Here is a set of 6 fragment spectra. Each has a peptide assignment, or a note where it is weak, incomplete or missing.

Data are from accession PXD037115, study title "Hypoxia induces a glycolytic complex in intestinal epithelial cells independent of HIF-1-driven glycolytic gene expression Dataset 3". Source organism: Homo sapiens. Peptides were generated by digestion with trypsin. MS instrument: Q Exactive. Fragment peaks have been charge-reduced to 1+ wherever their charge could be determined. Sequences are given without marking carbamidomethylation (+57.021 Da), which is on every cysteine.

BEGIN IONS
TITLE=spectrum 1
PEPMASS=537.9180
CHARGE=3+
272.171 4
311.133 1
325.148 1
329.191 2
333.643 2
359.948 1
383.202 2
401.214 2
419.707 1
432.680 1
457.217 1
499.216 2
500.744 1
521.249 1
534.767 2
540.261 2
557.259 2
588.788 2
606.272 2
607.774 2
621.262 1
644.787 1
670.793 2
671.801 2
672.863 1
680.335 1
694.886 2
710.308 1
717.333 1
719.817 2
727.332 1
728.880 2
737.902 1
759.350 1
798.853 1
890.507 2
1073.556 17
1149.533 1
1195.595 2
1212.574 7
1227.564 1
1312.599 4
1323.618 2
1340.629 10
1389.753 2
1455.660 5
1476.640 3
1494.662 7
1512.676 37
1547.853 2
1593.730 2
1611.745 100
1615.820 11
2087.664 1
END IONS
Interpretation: VGDQVWLFIDEPR plus a calcium ion in place of two protons (+37.947 Da), site not determined
Probability correct: 90%
Close rivals: none close
Explained peaks:
  272.171 y2
  383.202 y3-H2O
  401.214 y3
  557.259 y8^2
  719.817 y11-NH3^2
  1212.574 y9
  1323.618 y10-NH3
  1340.629 y10
  1455.660 y11
  1494.662 y12-H2O
  1512.676 y12
  1611.745 parent

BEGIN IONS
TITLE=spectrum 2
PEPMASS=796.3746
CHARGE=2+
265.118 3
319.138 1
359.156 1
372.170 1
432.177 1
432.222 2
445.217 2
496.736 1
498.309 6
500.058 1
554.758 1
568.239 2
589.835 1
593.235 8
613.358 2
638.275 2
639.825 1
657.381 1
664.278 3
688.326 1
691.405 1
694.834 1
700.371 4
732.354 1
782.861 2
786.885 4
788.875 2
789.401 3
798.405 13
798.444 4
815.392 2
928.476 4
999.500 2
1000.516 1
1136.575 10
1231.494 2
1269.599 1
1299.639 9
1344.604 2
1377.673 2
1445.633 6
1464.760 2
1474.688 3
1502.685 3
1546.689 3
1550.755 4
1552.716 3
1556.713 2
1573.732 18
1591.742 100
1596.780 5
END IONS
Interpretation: EYYHALDSDHLTK
Probability correct: 99%
Close rivals: none close
Explained peaks:
  265.118 a2
  372.170 int(YHA)
  498.309 y4
  593.235 b4
  664.278 b5
  700.371 y6
  815.392 y7
  928.476 y8
  999.500 y9
  1136.575 y10
  1231.494 b10
  1299.639 y11
  1344.604 b11
  1445.633 b12
  1591.742 parent

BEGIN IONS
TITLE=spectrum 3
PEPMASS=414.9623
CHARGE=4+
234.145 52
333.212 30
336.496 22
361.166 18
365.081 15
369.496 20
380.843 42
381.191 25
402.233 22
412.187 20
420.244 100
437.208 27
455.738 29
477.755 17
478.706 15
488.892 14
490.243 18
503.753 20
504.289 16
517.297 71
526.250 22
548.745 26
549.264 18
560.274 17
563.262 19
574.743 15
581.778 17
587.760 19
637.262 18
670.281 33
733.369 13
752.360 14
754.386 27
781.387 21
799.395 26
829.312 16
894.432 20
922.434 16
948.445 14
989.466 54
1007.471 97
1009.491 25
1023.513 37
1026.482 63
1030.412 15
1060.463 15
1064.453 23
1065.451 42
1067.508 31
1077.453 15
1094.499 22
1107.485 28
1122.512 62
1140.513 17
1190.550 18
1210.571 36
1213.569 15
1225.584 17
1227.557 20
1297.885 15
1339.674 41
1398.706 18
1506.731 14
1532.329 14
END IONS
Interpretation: NGFIQSLKDDPSVSK with a sodium ion in place of a proton (+21.982 Da) (unlocalised)
Probability correct: 40%
Close rivals: something else (60%)
Explained peaks:
  234.145 y2
  333.212 y3
  402.233 y4-H2O
  420.244 y4
  517.297 y5
  560.274 b5
  1122.512 b10-H2O
  1140.513 b10
  1225.584 y11

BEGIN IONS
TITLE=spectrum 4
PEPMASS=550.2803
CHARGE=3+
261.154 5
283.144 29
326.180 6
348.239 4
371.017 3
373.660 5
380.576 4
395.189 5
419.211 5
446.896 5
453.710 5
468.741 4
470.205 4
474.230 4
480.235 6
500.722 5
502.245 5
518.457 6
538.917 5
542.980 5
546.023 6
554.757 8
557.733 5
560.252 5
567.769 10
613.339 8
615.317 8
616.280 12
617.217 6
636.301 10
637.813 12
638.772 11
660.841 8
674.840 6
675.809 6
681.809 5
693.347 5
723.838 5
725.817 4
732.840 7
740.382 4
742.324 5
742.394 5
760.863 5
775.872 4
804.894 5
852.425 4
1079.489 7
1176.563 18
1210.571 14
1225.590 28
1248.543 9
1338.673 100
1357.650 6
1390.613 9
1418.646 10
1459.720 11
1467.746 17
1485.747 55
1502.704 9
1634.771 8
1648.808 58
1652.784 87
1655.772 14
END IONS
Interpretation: not identified

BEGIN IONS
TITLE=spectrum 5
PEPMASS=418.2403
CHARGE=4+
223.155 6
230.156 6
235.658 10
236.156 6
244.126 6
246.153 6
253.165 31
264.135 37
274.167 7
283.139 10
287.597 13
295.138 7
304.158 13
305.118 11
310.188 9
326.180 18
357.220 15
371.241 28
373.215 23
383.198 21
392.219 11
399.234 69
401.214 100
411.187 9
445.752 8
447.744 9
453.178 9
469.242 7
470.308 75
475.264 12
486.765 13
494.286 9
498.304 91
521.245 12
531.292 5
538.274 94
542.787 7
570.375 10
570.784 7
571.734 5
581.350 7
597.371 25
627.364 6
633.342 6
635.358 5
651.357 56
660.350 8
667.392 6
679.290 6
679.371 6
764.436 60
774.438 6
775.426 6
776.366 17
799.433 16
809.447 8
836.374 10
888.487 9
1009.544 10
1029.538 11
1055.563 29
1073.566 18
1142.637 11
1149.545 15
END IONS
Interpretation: LREVVET[-18.0106]PLLHPER
Probability correct: 55%
Close rivals: LREVVE[-18.0106]TPLLHPER (30%)
Positional isomers that this scan does not fully resolve.
Explained peaks (best match):
  253.165 b2-NH3
  304.158 y2
  326.180 y5^2
  371.241 a3
  383.198 y3-H2O
  399.234 b3
  401.214 y3
  470.308 a4
  498.304 b4
  521.245 y4-NH3
  538.274 y4
  597.371 b5
  627.364 y11-H2O^2
  633.342 y5-H2O
  635.358 b11^2
  651.357 y5
  764.436 y6
  809.447 b7
  888.487 b8-H2O
  1055.563 y9-H2O
  1073.566 y9

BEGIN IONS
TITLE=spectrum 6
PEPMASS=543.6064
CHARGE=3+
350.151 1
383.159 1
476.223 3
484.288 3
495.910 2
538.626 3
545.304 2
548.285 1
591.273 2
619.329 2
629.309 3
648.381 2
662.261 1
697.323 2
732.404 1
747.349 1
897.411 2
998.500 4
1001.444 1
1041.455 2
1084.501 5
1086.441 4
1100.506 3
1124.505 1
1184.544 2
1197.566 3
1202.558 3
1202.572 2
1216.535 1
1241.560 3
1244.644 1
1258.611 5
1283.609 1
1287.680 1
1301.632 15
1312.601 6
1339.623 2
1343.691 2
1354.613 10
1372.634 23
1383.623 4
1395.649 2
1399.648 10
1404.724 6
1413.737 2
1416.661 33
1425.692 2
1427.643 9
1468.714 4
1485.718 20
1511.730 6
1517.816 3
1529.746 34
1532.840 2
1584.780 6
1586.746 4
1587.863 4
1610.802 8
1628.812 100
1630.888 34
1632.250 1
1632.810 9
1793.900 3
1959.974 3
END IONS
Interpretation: no reliable match